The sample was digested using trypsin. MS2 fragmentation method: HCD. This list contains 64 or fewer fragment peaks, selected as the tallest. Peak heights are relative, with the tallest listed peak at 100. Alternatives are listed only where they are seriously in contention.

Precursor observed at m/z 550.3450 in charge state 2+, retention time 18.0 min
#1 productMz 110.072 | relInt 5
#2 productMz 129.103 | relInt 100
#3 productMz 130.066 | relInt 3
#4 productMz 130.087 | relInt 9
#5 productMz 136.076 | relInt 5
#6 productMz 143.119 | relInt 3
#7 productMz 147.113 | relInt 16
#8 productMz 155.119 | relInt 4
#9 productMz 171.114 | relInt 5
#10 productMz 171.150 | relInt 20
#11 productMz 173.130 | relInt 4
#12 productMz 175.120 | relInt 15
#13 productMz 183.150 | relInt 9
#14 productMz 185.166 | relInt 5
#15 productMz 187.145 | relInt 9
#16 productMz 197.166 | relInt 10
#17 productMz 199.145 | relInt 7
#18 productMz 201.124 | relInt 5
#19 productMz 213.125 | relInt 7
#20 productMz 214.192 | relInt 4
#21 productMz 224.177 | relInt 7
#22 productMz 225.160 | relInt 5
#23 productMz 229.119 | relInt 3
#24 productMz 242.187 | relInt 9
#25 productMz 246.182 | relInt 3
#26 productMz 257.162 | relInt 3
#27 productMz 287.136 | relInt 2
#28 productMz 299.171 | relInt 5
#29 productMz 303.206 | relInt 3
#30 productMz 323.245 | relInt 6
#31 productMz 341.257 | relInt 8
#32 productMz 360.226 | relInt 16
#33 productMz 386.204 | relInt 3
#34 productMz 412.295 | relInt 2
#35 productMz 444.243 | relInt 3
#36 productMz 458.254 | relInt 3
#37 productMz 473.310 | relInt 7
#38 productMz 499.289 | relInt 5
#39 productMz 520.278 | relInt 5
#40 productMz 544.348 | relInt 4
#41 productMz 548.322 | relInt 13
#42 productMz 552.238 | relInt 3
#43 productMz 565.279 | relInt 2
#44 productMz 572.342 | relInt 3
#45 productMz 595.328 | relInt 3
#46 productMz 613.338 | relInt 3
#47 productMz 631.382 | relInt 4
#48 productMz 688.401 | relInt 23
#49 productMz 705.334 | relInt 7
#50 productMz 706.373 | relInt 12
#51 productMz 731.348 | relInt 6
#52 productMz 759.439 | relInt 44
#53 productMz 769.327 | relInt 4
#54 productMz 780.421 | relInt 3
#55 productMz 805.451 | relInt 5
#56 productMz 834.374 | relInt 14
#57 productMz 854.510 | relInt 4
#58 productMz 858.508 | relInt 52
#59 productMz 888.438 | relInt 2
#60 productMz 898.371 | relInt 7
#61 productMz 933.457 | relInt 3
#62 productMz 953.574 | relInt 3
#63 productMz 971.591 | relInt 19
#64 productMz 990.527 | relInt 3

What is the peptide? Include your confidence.
KLVAGSAIGGVK
ID confidence: very high

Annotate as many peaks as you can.
147.113  y1
246.182  y2
303.206  y3
360.226  y4
473.310  y5
544.348  y6
631.382  y7
688.401  y8
759.439  y9
858.508  y10
971.591  y11
242.187  b2
341.257  b3
412.295  b4
854.510  b10
953.574  b11
129.103  y1-H2O
130.087  y1-NH3
224.177  b2-H2O
225.160  b2-NH3
323.245  b3-H2O
214.192  a2
143.119  VA-CO internal
171.114  VA internal
287.136  AGSA internal
299.171  AIGG internal

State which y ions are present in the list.
y1, y2, y3, y4, y5, y6, y7, y8, y9, y10 and y11.